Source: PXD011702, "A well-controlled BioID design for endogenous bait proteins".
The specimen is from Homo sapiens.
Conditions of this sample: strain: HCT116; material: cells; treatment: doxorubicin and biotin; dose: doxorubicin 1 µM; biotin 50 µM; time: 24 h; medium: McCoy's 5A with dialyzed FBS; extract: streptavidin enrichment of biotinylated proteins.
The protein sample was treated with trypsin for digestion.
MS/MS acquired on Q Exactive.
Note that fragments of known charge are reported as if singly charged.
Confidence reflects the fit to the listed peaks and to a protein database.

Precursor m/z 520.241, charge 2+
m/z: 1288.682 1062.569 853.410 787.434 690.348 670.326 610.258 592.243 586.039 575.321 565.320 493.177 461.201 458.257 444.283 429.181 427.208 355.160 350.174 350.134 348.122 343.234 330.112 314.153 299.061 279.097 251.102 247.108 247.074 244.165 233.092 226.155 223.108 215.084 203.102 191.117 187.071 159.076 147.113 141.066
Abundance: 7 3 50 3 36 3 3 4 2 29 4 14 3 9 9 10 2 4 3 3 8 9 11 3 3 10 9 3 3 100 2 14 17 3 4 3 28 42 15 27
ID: GEYDMTVPK - 99%
Chemical formula: C45H70N10O16S
Intensity explained: 74%
Cleavages seen: 7 of 8
Taxon: Homo sapiens
Observed mass: 1038.467 Da
Order not shown by the fragments: G1-E2
Peak annotations:
y1	147.113
a2	159.076
b2	187.071
y2-18	226.155
y2	244.165
DM internal	247.074
YD-28 internal	251.102
YD internal	279.097
DMT-18 internal	330.112
y3	343.234
DMT internal	348.122
b3	350.134
y7^2+	427.208
y4	444.283
y5	575.321
y6	690.348
y7	853.410